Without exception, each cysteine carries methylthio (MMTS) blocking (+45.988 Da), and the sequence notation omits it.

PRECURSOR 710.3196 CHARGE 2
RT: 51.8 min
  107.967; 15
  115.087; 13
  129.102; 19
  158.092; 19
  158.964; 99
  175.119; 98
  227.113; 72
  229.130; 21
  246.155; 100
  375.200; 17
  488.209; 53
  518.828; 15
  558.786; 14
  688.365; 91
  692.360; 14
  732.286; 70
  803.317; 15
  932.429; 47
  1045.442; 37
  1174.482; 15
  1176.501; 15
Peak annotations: y1 +R at 175.119; y2 +A at 246.155; y3 +Q[+0.9840] at 375.200; y6 +ALE at 688.365; y8 +ED at 932.429; y10 +ED at 1176.501; b4 at 488.209; b6 +ED at 732.286; b7 +A at 803.317; b9 +LE at 1045.442; b10 +Q[+0.9840] at 1174.482; y1-NH3 at 158.092; y2-NH3 at 229.130; b2-NH3 at 227.113
Leading candidate: SREDEDALEQ[+0.9840]AR
Estimated confidence: 0.99
Molecular formula: C55H90N18O26 | Calculated mass: 1418.6274 Da | Bonds covered: 7 of 11 | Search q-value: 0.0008 | Measured neutral mass: 1418.625 Da

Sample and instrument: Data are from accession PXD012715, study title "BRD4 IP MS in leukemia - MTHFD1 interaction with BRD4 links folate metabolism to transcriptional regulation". Sample organism: Homo sapiens. Sample details: material: nuclear extract of leukemia cells; treatment: anti-BRD4 pull-down; extract: BRD4 immunopurification, on-bead digest. Protein cleavage by trypsin. Spectra were acquired by HCD fragmentation; the instrument was Q Exactive.